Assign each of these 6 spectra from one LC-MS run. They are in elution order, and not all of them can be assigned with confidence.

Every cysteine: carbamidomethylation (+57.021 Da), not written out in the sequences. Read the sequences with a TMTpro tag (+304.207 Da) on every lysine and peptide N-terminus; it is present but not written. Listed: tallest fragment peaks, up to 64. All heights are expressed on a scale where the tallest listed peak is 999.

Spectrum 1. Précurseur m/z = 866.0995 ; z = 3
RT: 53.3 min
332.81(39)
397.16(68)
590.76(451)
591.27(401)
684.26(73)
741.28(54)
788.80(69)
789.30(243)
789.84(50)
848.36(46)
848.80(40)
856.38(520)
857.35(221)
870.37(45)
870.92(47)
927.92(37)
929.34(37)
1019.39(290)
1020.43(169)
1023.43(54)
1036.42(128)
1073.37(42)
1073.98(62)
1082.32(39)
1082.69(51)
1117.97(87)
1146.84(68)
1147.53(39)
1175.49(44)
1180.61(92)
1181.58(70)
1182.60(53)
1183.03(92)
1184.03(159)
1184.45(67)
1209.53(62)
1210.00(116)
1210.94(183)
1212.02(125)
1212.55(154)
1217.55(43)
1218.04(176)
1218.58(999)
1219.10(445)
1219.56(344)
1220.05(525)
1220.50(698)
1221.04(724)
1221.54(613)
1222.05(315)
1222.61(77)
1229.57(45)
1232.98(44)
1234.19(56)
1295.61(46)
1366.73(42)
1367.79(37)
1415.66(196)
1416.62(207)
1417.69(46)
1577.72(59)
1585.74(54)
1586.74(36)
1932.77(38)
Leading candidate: GYSEDYPIADNGSEEGRK via the M+1 peak 98%
Elemental formula: C99[13C]14H173N25[15N]4O40; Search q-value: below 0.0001
Fragment ions:
332.81(39) "y3^2"
397.16(68) "y4^2"
590.76(451) "y8^2"
591.27(401) "unassigned"
684.26(73) "unassigned"
741.28(54) "b4"
788.80(69) "unassigned"
789.30(243) "y12^2"
789.84(50) "unassigned"
848.36(46) "unassigned"
848.80(40) "unassigned"
856.38(520) "b5"
857.35(221) "b5 iso1"
870.37(45) "y13^2"
870.92(47) "unassigned"
927.92(37) "y14^2"
929.34(37) "unassigned"
1019.39(290) "b6"
1020.43(169) "b6 iso1"
1023.43(54) "unassigned"
1036.42(128) "y16^2"
1073.37(42) "unassigned"
1073.98(62) "unassigned"
1082.32(39) "unassigned"
1082.69(51) "unassigned"
1117.97(87) "y17^2"
1146.84(68) "unassigned"
1147.53(39) "unassigned"
1175.49(44) "unassigned"
1180.61(92) "y8"
1181.58(70) "y8 iso1"
1182.60(53) "unassigned"
1183.03(92) "unassigned"
1184.03(159) "unassigned"
1184.45(67) "unassigned"
1209.53(62) "unassigned"
1210.00(116) "unassigned"
1210.94(183) "unassigned"
1212.02(125) "unassigned"
1212.55(154) "b8-NH3"
1217.55(43) "unassigned"
1218.04(176) "unassigned"
1218.58(999) "unassigned"
1219.10(445) "unassigned"
1219.56(344) "unassigned"
1220.05(525) "unassigned"
1220.50(698) "unassigned"
1221.04(724) "unassigned"
1221.54(613) "unassigned"
1222.05(315) "unassigned"
1222.61(77) "unassigned"
1229.57(45) "b8"
1232.98(44) "unassigned"
1234.19(56) "unassigned"
1295.61(46) "y9"
1366.73(42) "y10"
1367.79(37) "y10 iso1"
1415.66(196) "b10"
1416.62(207) "b10 iso1"
1417.69(46) "unassigned"
1577.72(59) "unassigned"
1585.74(54) "unassigned"
1586.74(36) "unassigned"
1932.77(38) "unassigned"

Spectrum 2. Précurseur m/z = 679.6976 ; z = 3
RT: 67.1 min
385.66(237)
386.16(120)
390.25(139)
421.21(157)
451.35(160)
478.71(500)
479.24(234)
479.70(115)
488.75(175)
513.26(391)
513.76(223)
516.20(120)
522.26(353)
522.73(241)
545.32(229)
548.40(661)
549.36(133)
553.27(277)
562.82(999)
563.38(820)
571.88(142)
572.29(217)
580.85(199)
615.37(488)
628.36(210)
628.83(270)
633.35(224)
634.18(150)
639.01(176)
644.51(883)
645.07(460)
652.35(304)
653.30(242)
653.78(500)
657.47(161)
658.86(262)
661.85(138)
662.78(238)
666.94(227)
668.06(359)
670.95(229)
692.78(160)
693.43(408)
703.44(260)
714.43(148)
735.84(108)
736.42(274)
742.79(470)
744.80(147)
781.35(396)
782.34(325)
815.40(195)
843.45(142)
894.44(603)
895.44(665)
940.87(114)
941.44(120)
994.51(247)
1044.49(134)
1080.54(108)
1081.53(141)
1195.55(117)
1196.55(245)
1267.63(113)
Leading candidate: GIGTHADSVIEVYTGGR via the M+1 peak 99%
Elemental formula: C82[13C]7H143N23[15N]2O29; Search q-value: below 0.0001
Fragment ions:
385.66(237) "b5^2"
386.16(120) "unassigned"
390.25(139) "y4"
421.21(157) "b6^2"
451.35(160) "unassigned"
478.71(500) "b7^2"
479.24(234) "unassigned"
479.70(115) "unassigned"
488.75(175) "unassigned"
513.26(391) "b8-H2O^2"
513.76(223) "unassigned"
516.20(120) "unassigned"
522.26(353) "b8^2"
522.73(241) "unassigned"
545.32(229) "unassigned"
548.40(661) "unassigned"
549.36(133) "unassigned"
553.27(277) "y5"
562.82(999) "b9-H2O^2"
563.38(820) "unassigned"
571.88(142) "unassigned"
572.29(217) "b9^2"
580.85(199) "unassigned"
615.37(488) "b4-H2O"
628.36(210) "unassigned"
628.83(270) "b10^2"
633.35(224) "b4"
634.18(150) "unassigned"
639.01(176) "unassigned"
644.51(883) "unassigned"
645.07(460) "unassigned"
652.35(304) "y6"
653.30(242) "unassigned"
653.78(500) "unassigned"
657.47(161) "unassigned"
658.86(262) "unassigned"
661.85(138) "unassigned"
662.78(238) "unassigned"
666.94(227) "unassigned"
668.06(359) "unassigned"
670.95(229) "unassigned"
692.78(160) "b11^2"
693.43(408) "unassigned"
703.44(260) "unassigned"
714.43(148) "unassigned"
735.84(108) "unassigned"
736.42(274) "unassigned"
742.79(470) "b12^2"
744.80(147) "unassigned"
781.35(396) "y7"
782.34(325) "unassigned"
815.40(195) "unassigned"
843.45(142) "unassigned"
894.44(603) "y8"
895.44(665) "unassigned"
940.87(114) "unassigned"
941.44(120) "unassigned"
994.51(247) "unassigned"
1044.49(134) "unassigned"
1080.54(108) "y10"
1081.53(141) "unassigned"
1195.55(117) "y11"
1196.55(245) "unassigned"
1267.63(113) "unassigned"

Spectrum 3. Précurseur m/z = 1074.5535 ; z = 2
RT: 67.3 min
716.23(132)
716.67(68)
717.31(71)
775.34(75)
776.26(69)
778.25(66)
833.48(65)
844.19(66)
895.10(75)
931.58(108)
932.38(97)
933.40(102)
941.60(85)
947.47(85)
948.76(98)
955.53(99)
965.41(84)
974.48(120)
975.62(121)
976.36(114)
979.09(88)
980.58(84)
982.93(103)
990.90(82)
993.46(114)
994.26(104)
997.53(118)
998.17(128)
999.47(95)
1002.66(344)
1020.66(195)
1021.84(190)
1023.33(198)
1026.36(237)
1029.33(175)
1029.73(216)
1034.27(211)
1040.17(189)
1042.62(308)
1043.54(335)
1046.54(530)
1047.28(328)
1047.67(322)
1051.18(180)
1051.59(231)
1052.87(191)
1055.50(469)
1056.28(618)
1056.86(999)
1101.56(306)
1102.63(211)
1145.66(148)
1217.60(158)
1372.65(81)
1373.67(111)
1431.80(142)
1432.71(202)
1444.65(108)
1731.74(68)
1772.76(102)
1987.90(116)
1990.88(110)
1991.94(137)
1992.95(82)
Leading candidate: AAEQAGVDVGGGDAIDELR via the M+1 peak 55% or something unlisted 45%
Fragment ions:
716.23(132) "y6"
716.67(68) "unassigned"
717.31(71) "unassigned"
775.34(75) "b5"
776.26(69) "unassigned"
778.25(66) "unassigned"
833.48(65) "unassigned"
844.19(66) "unassigned"
895.10(75) "unassigned"
931.58(108) "b7"
932.38(97) "unassigned"
933.40(102) "unassigned"
941.60(85) "unassigned"
947.47(85) "unassigned"
948.76(98) "unassigned"
955.53(99) "unassigned"
965.41(84) "unassigned"
974.48(120) "unassigned"
975.62(121) "unassigned"
976.36(114) "unassigned"
979.09(88) "unassigned"
980.58(84) "unassigned"
982.93(103) "unassigned"
990.90(82) "unassigned"
993.46(114) "unassigned"
994.26(104) "unassigned"
997.53(118) "unassigned"
998.17(128) "unassigned"
999.47(95) "unassigned"
1002.66(344) "y10"
1020.66(195) "unassigned"
1021.84(190) "unassigned"
1023.33(198) "unassigned"
1026.36(237) "unassigned"
1029.33(175) "unassigned"
1029.73(216) "b8-NH3"
1034.27(211) "unassigned"
1040.17(189) "unassigned"
1042.62(308) "unassigned"
1043.54(335) "unassigned"
1046.54(530) "b8"
1047.28(328) "unassigned"
1047.67(322) "unassigned"
1051.18(180) "unassigned"
1051.59(231) "unassigned"
1052.87(191) "unassigned"
1055.50(469) "unassigned"
1056.28(618) "unassigned"
1056.86(999) "unassigned"
1101.56(306) "y11"
1102.63(211) "y11 iso1"
1145.66(148) "b9"
1217.60(158) "unassigned"
1372.65(81) "y14"
1373.67(111) "unassigned"
1431.80(142) "b13"
1432.71(202) "unassigned"
1444.65(108) "unassigned"
1731.74(68) "unassigned"
1772.76(102) "unassigned"
1987.90(116) "unassigned"
1990.88(110) "unassigned"
1991.94(137) "unassigned"
1992.95(82) "unassigned"

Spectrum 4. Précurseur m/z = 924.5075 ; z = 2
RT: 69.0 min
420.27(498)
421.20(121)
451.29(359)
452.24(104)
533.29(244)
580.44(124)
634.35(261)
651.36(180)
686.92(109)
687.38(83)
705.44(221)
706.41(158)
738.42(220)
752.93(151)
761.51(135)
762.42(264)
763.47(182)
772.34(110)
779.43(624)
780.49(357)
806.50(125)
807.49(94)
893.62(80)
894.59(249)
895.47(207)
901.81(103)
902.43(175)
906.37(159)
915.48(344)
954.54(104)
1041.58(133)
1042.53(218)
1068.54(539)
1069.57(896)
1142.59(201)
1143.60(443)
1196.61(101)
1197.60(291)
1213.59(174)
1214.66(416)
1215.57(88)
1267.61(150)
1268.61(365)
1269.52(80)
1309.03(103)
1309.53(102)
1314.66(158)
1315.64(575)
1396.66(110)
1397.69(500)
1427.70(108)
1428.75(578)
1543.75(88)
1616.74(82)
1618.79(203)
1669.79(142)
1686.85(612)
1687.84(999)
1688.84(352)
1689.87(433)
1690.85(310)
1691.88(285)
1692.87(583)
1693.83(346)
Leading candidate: DITATFDQAEK via the M+1 peak 99%
Elemental formula: C69[13C]14H133N15[15N]4O27; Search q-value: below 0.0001
Fragment ions:
420.27(498) "b1"
421.20(121) "b1 iso1"
451.29(359) "y1"
452.24(104) "y1 iso1"
533.29(244) "b2"
580.44(124) "y2"
634.35(261) "b3"
651.36(180) "y3"
686.92(109) "unassigned"
687.38(83) "b4-H2O"
705.44(221) "b4"
706.41(158) "unassigned"
738.42(220) "unassigned"
752.93(151) "unassigned"
761.51(135) "y4-H2O"
762.42(264) "y4-NH3"
763.47(182) "unassigned"
772.34(110) "unassigned"
779.43(624) "y4"
780.49(357) "y4 iso1"
806.50(125) "b5"
807.49(94) "unassigned"
893.62(80) "unassigned"
894.59(249) "y5"
895.47(207) "unassigned"
901.81(103) "unassigned"
902.43(175) "unassigned"
906.37(159) "unassigned"
915.48(344) "unassigned"
954.54(104) "unassigned"
1041.58(133) "y6"
1042.53(218) "unassigned"
1068.54(539) "b7"
1069.57(896) "unassigned"
1142.59(201) "y7"
1143.60(443) "unassigned"
1196.61(101) "b8"
1197.60(291) "unassigned"
1213.59(174) "y8"
1214.66(416) "unassigned"
1215.57(88) "unassigned"
1267.61(150) "b9"
1268.61(365) "unassigned"
1269.52(80) "unassigned"
1309.03(103) "unassigned"
1309.53(102) "unassigned"
1314.66(158) "y9"
1315.64(575) "unassigned"
1396.66(110) "b10"
1397.69(500) "unassigned"
1427.70(108) "y10"
1428.75(578) "unassigned"
1543.75(88) "unassigned"
1616.74(82) "unassigned"
1618.79(203) "unassigned"
1669.79(142) "unassigned"
1686.85(612) "unassigned"
1687.84(999) "unassigned"
1688.84(352) "unassigned"
1689.87(433) "unassigned"
1690.85(310) "unassigned"
1691.88(285) "unassigned"
1692.87(583) "unassigned"
1693.83(346) "unassigned"

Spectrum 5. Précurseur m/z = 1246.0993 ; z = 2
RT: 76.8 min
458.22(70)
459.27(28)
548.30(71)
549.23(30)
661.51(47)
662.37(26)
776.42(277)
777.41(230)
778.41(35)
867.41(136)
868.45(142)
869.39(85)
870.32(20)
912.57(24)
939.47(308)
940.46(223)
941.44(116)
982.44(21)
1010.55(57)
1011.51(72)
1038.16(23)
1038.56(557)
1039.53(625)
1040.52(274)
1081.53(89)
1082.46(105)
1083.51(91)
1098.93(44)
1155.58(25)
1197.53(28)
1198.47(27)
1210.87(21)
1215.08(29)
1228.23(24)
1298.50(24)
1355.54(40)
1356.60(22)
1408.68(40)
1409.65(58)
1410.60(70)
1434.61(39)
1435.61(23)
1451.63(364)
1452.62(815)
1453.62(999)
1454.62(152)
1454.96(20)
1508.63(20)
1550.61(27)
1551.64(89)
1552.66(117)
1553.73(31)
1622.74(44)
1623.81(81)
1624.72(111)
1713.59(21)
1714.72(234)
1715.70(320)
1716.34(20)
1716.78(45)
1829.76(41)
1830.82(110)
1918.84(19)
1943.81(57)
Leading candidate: GGEIDYVPGTDVDYMDVSPR via the M+2 peak 90%
Elemental formula: C102[13C]7H166N24[15N]2O38S; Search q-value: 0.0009
Fragment ions:
458.22(70) "y4"
459.27(28) "y4 iso1"
548.30(71) "b3"
549.23(30) "b3 iso1"
661.51(47) "b4"
662.37(26) "b4 iso1"
776.42(277) "b5"
777.41(230) "unassigned"
778.41(35) "unassigned"
867.41(136) "y7"
868.45(142) "unassigned"
869.39(85) "unassigned"
870.32(20) "unassigned"
912.57(24) "unassigned"
939.47(308) "b6"
940.46(223) "b6 iso1"
941.44(116) "unassigned"
982.44(21) "y8"
1010.55(57) "a7"
1011.51(72) "unassigned"
1038.16(23) "unassigned"
1038.56(557) "b7"
1039.53(625) "unassigned"
1040.52(274) "unassigned"
1081.53(89) "y9"
1082.46(105) "unassigned"
1083.51(91) "unassigned"
1098.93(44) "unassigned"
1155.58(25) "unassigned"
1197.53(28) "unassigned"
1198.47(27) "unassigned"
1210.87(21) "unassigned"
1215.08(29) "unassigned"
1228.23(24) "unassigned"
1298.50(24) "unassigned"
1355.54(40) "unassigned"
1356.60(22) "unassigned"
1408.68(40) "b11"
1409.65(58) "unassigned"
1410.60(70) "unassigned"
1434.61(39) "y13-NH3"
1435.61(23) "y13-NH3 iso1"
1451.63(364) "y13"
1452.62(815) "unassigned"
1453.62(999) "unassigned"
1454.62(152) "unassigned"
1454.96(20) "unassigned"
1508.63(20) "unassigned"
1550.61(27) "y14"
1551.64(89) "unassigned"
1552.66(117) "unassigned"
1553.73(31) "unassigned"
1622.74(44) "b13"
1623.81(81) "unassigned"
1624.72(111) "unassigned"
1713.59(21) "unassigned"
1714.72(234) "unassigned"
1715.70(320) "unassigned"
1716.34(20) "unassigned"
1716.78(45) "unassigned"
1829.76(41) "unassigned"
1830.82(110) "unassigned"
1918.84(19) "unassigned"
1943.81(57) "unassigned"

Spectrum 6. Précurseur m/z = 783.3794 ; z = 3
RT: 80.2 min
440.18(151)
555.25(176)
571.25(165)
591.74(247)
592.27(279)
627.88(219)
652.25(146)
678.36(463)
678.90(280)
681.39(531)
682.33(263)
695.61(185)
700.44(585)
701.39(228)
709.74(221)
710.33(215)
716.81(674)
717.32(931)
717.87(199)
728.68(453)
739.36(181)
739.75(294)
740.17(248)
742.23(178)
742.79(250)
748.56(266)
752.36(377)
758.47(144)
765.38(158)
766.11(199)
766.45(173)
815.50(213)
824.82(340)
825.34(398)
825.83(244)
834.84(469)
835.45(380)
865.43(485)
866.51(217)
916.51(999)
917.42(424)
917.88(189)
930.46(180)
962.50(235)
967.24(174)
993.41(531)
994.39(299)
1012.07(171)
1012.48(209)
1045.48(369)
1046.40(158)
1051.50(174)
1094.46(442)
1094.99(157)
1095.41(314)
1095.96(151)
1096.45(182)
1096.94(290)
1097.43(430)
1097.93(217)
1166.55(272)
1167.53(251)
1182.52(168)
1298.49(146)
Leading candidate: NFDALWN[Deamidated]HDDDQGVGALR 98%
Elemental formula: C96[13C]7H151N27[15N]2O34; Precursor mass error: +0.4 ppm; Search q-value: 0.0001
Fragment ions:
440.18(151) "unassigned"
555.25(176) "unassigned"
571.25(165) "unassigned"
591.74(247) "unassigned"
592.27(279) "y11^2"
627.88(219) "unassigned"
652.25(146) "b8^2"
678.36(463) "unassigned"
678.90(280) "unassigned"
681.39(531) "b3"
682.33(263) "b3 iso1"
695.61(185) "unassigned"
700.44(585) "y7"
701.39(228) "y7 iso1"
709.74(221) "b9^2"
710.33(215) "unassigned"
716.81(674) "unassigned"
717.32(931) "unassigned"
717.87(199) "unassigned"
728.68(453) "unassigned"
739.36(181) "unassigned"
739.75(294) "unassigned"
740.17(248) "unassigned"
742.23(178) "unassigned"
742.79(250) "y13^2"
748.56(266) "unassigned"
752.36(377) "b4"
758.47(144) "b10-H2O^2"
765.38(158) "unassigned"
766.11(199) "unassigned"
766.45(173) "unassigned"
815.50(213) "y8"
824.82(340) "unassigned"
825.34(398) "b11^2"
825.83(244) "unassigned"
834.84(469) "y15^2"
835.45(380) "unassigned"
865.43(485) "b5"
866.51(217) "b5 iso1"
916.51(999) "unassigned"
917.42(424) "unassigned"
917.88(189) "b13^2"
930.46(180) "y9"
962.50(235) "unassigned"
967.24(174) "b14^2"
993.41(531) "unassigned"
994.39(299) "unassigned"
1012.07(171) "unassigned"
1012.48(209) "unassigned"
1045.48(369) "y10"
1046.40(158) "y10 iso1"
1051.50(174) "b6"
1094.46(442) "unassigned"
1094.99(157) "unassigned"
1095.41(314) "unassigned"
1095.96(151) "unassigned"
1096.45(182) "unassigned"
1096.94(290) "unassigned"
1097.43(430) "unassigned"
1097.93(217) "unassigned"
1166.55(272) "b7"
1167.53(251) "b7 iso1"
1182.52(168) "y11"
1298.49(146) "unassigned"

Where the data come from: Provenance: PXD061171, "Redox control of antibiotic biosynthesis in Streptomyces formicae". The sample material stems from Streptomyces formicae. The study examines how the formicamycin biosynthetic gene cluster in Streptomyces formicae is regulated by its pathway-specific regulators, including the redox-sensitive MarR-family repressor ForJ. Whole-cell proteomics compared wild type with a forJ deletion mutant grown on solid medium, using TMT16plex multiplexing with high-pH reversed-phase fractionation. Sample details: material: whole-cell biomass; medium: SFM agar; time: 5 days growth. The proteins underwent trypsin digestion. Run on Orbitrap Eclipse, fragmented with CID. Low-resolution MS/MS; allow 0.5 m/z on fragment masses.